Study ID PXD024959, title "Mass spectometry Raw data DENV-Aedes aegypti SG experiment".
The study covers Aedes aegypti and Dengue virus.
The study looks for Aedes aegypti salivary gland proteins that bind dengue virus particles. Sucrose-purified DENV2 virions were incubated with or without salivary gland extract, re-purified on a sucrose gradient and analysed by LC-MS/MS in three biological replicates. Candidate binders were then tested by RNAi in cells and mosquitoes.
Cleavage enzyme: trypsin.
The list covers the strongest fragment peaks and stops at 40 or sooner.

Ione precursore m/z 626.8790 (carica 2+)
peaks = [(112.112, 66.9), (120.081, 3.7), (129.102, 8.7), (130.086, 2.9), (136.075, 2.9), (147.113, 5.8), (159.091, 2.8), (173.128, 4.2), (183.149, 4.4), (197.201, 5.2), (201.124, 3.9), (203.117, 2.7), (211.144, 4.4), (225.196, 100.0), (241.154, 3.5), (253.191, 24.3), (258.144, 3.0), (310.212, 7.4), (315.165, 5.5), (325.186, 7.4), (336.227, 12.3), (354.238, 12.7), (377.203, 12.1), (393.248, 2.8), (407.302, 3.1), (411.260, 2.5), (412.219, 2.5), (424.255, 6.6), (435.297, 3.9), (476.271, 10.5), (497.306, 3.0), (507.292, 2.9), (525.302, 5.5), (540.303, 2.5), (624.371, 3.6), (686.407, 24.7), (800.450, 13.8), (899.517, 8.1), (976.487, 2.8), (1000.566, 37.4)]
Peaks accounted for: 147.113 is y1; 377.203 is y3; 476.271 is y4; 686.407 is y6; 800.450 is y7; 899.517 is y8; 1000.566 is y9; 253.191 is b2; 354.238 is b3; 129.102 is y1-H2O; 130.086 is y1-NH3; 258.144 is y2-H2O; 336.227 is b3-H2O; 435.297 is b4-H2O; 112.112 is a1; 225.196 is a2; 173.128 is TV-CO internal; 183.149 is PI-CO internal; 201.124 is TV internal; 211.144 is PI internal; 310.212 is PIV internal; 315.165 is TVN internal; 325.186 is NPI internal; 411.260 is PIVT internal; 412.219 is TVNP internal; 424.255 is VNPI internal; 540.303 is PIVTE internal
Proposed peptide: [Delta:H(2)C(2)]-LITVNPIVTEK (80%); else other (20%)
Neutral mass: 1251.743 Da